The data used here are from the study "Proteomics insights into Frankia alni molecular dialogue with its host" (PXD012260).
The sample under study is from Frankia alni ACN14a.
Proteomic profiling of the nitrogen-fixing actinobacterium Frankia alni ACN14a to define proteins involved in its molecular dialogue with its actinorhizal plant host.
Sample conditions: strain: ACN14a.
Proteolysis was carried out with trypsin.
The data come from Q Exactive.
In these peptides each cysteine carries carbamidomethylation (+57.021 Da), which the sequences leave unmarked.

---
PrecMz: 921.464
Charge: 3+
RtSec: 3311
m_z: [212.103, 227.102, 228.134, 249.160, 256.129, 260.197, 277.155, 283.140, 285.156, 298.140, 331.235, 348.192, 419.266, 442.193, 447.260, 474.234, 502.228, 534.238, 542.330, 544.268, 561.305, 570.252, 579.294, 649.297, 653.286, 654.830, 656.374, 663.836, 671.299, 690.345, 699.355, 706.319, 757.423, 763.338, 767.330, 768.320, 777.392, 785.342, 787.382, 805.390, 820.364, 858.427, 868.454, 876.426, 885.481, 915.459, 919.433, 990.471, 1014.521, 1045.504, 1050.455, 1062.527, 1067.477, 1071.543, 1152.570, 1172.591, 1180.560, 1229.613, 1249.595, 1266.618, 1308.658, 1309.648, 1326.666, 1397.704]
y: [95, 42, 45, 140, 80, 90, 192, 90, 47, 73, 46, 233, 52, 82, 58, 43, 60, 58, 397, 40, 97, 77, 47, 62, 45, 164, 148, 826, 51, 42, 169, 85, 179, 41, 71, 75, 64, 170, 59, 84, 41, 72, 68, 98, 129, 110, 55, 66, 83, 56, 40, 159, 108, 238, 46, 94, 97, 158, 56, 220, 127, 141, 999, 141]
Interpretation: LYAVNPEAGFFGVAPGTGEQTNPNAIK
Confidence: 0.99
Share of listed intensity explained: 80%
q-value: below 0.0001
Protein's organism: Frankia alni
Interpreted peaks:
* 260.197 = y2
* 331.235 = y3
* 542.330 = y5
* 656.374 = y6
* 757.423 = y7
* 885.481 = y8
* 1014.521 = y9
* 1071.543 = y10
* 1172.591 = y11
* 1229.613 = y12
* 1326.666 = y13
* 663.836 = y13^2+
* 1397.704 = y14
* 699.355 = y14^2+
* 277.155 = b2
* 348.192 = b3
* 447.260 = b4
* 561.305 = b5
* 915.459 = b9
* 1062.527 = b10
* 1266.618 = b12
* 868.454 = y8-17
* 1308.658 = y13-18
* 1309.648 = y13-17
* 654.830 = y13-18^2+
* 690.345 = y14-18^2+
* 1045.504 = b10-17
* 1249.595 = b12-17
* 249.160 = a2
* 419.266 = a4
* 212.103 = int(NP)
* 227.102 = int(PE)
* 228.134 = int(GVA)
* 256.129 = int(PGT)
* 283.140 = int(PNA)
* 285.156 = int(AVN)
* 298.140 = int(PEA)
* 442.193 = int(PGTGE)
* 502.228 = int(PEAGF)
* 570.252 = int(PGTGEQ)
* 649.297 = int(PEAGFF)